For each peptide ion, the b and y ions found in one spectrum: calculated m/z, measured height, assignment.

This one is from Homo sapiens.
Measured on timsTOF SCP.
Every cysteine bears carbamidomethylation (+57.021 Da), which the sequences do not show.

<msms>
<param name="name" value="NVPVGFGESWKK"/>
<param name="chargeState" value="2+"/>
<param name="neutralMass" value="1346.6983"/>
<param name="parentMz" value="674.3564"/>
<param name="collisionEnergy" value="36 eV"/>
<x>548.319 734.383 881.452 938.473 1037.542 1134.594</x>
<RelativeIntensity>64 100 48 90 100 60</RelativeIntensity>
<ann>"y4+" "y6+" "y7+" "y8+" "y9+" "y10+"</ann>
</msms>

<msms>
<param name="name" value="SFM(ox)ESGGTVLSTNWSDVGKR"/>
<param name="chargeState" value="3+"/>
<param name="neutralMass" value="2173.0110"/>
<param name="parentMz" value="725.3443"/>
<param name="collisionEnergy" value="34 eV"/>
<x>360.235 574.331 661.363 731.886 760.397 788.908 813.308 847.442 896.945 961.485 1062.533</x>
<RelativeIntensity>74 79 90 100 60 95 77 25 74 43 20</RelativeIntensity>
<ann>"y3+" "y5+" "y6+" "y13++" "y14++" "y15++" "b8+" "y7+" "y17++" "y8+" "y9+"</ann>
</msms>

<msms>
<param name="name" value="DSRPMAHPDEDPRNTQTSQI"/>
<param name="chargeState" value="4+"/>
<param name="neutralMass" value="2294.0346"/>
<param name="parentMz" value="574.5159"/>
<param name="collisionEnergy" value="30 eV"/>
<x>347.193 359.167 398.182 446.708 448.240 456.220 474.249 504.222 568.743 576.299 580.289 587.261 626.257 658.298 795.357 860.379</x>
<RelativeIntensity>36 41 55 31 45 39 27 60 43 76 29 18 100 46 52 23</RelativeIntensity>
<ann>"y3+" "b3+" "b7++" "b8++" "y4+" "b4+" "y8++" "b9++" "b10++" "y5+" "y10++" "b5+" "b11++" "b6+" "b7+" "b15++"</ann>
</msms>

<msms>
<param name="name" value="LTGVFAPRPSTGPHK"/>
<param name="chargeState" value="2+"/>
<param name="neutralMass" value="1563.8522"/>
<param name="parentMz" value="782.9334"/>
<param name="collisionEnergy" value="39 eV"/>
<x>284.172 589.334 842.488 976.532 1026.573 1194.638</x>
<RelativeIntensity>88 49 25 80 41 100</RelativeIntensity>
<ann>"y2+" "b6+" "b8+" "y9+" "b10+" "y11+"</ann>
</msms>

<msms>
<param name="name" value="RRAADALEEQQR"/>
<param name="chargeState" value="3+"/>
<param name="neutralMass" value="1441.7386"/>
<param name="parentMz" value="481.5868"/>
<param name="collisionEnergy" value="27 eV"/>
<x>285.659 321.178 377.720 431.236 442.241 506.762 530.257 560.279 634.821 643.826 689.321 754.432 873.442</x>
<RelativeIntensity>83 89 62 73 28 59 83 66 61 86 100 41 35</RelativeIntensity>
<ann>"b5++" "b6++" "b7++" "y3+" "b8++" "b9++" "y9++" "y4+" "b11++" "y11++" "y5+" "b7+" "y7+"</ann>
</msms>

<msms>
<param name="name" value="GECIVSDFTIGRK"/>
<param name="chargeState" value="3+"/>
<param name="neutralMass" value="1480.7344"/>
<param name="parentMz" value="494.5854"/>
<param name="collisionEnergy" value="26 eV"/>
<x>347.102 360.235 418.735 460.186 462.251 473.319 511.785 568.327 574.367 648.342 721.436 761.313 923.495 1022.563</x>
<RelativeIntensity>70 94 100 7 83 93 98 8 72 80 90 43 7 37</RelativeIntensity>
<ann>"b3+" "y3+" "y7++" "b4+" "y8++" "y4+" "y9++" "y10++" "y5+" "y11++" "y6+" "b7+" "y8+" "y9+"</ann>
</msms>